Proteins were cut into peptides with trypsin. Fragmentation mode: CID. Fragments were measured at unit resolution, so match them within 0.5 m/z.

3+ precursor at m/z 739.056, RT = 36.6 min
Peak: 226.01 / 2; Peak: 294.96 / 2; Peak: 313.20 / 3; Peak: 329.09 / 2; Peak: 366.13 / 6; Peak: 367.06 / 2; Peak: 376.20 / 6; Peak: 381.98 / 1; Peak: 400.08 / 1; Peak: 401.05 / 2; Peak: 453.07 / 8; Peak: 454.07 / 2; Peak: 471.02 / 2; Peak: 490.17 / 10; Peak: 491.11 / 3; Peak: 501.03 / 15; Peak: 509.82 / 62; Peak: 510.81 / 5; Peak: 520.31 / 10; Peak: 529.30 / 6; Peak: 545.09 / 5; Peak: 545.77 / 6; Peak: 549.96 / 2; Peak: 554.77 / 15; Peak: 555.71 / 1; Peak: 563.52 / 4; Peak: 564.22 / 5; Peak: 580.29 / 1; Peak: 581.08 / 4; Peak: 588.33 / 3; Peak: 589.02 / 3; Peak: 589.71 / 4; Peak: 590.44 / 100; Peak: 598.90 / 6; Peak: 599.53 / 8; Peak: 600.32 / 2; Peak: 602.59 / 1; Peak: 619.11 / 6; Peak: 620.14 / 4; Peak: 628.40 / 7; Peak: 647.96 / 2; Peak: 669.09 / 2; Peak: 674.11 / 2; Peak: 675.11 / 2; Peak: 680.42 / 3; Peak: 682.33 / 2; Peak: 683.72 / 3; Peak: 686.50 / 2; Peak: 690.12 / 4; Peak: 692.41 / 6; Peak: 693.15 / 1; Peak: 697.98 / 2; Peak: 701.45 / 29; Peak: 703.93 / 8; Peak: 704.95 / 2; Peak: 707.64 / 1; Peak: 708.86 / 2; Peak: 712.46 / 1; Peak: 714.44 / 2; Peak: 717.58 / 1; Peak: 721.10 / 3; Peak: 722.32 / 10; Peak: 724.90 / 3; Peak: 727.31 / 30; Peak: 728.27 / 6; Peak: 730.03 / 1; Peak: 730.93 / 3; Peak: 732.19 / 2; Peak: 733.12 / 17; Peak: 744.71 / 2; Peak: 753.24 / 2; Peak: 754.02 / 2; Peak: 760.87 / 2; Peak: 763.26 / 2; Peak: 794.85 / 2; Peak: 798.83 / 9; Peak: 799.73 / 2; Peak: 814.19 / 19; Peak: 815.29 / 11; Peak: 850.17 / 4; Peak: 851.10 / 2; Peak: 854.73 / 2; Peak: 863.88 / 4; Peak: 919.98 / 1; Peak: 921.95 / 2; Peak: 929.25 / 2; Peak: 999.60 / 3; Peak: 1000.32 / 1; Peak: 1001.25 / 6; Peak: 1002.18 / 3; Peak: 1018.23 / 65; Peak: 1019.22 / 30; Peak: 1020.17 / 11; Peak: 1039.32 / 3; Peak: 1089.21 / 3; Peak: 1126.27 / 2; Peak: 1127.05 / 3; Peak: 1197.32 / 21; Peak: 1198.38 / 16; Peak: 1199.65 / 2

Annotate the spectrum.
y1 376.20, y2 490.17, y3 619.11, y4 690.12, y5 850.17, y7 1018.23, y7++ 509.82, y8++ 545.09, y11++ 701.45, b3 529.30, b5 727.31, b6 814.19, b8 1039.32, b8++ 520.31, b10 1197.32, b13++ 763.26, b14++ 798.83, b9-H2O++ 554.77, b10-H2O++ 590.44, a3 501.03, prec-H2O+++ 733.12, y2 isotope 491.11, b5 isotope 728.27, b6 isotope 815.29, y5 isotope 851.10, y7 isotope 1019.22, b10 isotope 1198.38

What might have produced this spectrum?
(+229.16)-NGQVVSPQSAPAC(+57.02)AENK(+229.16), secure, 99%

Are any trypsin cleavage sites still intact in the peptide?
No missed sites.

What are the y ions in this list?
y1, y2, y3, y4, y5, y7, y8 and y11.

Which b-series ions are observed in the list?
b3, b5, b6, b8, b10, b13 and b14.